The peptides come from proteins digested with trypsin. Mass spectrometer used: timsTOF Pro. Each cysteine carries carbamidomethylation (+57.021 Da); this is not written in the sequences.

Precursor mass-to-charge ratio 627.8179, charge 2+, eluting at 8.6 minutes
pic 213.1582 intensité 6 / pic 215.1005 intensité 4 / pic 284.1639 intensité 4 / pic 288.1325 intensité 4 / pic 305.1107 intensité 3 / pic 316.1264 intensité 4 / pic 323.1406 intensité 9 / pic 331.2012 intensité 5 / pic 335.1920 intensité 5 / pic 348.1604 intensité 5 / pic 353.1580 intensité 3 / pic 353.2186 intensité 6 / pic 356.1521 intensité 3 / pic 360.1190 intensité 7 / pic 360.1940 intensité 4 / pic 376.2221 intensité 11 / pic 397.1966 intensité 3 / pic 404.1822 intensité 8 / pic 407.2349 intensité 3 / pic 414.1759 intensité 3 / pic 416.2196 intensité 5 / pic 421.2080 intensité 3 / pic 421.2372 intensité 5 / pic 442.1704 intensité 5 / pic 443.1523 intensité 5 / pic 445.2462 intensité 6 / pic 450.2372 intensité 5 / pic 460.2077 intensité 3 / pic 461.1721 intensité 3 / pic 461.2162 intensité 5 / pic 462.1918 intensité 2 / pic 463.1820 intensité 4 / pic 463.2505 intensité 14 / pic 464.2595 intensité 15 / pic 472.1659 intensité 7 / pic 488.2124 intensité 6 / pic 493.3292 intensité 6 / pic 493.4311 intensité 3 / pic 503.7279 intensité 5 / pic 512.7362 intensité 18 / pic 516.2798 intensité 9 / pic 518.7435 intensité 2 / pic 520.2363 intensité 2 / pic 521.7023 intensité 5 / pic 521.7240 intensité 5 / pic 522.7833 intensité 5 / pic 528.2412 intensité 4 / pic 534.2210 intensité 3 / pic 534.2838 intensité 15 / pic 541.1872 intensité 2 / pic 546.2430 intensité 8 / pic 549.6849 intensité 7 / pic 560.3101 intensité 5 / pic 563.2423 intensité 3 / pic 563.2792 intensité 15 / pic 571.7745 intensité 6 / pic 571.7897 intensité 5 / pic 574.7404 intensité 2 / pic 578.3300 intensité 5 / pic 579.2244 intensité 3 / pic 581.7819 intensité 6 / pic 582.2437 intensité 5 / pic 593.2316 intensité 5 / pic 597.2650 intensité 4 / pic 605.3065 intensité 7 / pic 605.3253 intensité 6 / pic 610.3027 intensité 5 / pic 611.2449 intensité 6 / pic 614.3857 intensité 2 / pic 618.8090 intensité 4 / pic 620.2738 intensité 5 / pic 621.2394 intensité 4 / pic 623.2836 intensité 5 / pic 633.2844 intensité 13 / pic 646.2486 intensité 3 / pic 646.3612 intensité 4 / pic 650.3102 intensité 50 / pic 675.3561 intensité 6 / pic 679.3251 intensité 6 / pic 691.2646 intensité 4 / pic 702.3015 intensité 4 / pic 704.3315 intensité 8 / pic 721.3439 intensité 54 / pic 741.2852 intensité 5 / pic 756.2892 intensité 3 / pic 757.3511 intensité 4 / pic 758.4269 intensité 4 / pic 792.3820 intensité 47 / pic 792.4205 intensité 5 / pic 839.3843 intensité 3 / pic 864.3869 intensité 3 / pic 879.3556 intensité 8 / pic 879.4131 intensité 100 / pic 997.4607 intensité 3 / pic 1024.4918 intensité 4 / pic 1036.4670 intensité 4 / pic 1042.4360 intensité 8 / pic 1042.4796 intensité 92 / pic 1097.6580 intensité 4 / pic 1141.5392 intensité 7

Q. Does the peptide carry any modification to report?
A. No, nothing to report.

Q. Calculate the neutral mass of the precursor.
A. Result 1253.621 Da; calc: (m/z − 1.00728) × 2.

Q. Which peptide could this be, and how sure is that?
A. {"LVYSAASNNTSK": "99%"}

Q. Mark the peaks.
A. y9+ (879.4131), y10+ (1042.4796), y7+ (721.3439), y6+ (650.3102), y8+ (792.3820), y10-H2O++ (512.7362), y5+ (563.2792), b5+ (534.2838), b4+ (463.2505), y6-NH3+ (633.2844), b3+ (376.2221), b5-H2O+ (516.2798), y5-NH3+ (546.2430), y7-NH3+ (704.3315), y11+ (1141.5392), b6+ (605.3253), b4-H2O+ (445.2462), b2+ (213.1582), y3+ (335.1920), internal SNN (316.1264), precursor-H2O++ (618.8090), internal VYSA (421.2080)

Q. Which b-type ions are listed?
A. b2, b3, b4, b5 and b6.

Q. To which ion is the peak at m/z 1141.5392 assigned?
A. The identity of the m/z 1141.5392 peak is y11+: the last 11 residues (VYSAASNNTSK), charge 1+.

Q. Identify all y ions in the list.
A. y3, y5, y6, y7, y8, y9, y10 and y11.

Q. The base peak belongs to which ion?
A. Assignment for m/z 879.4131: y9+, i.e. the last 9 residues (SAASNNTSK), charge 1+.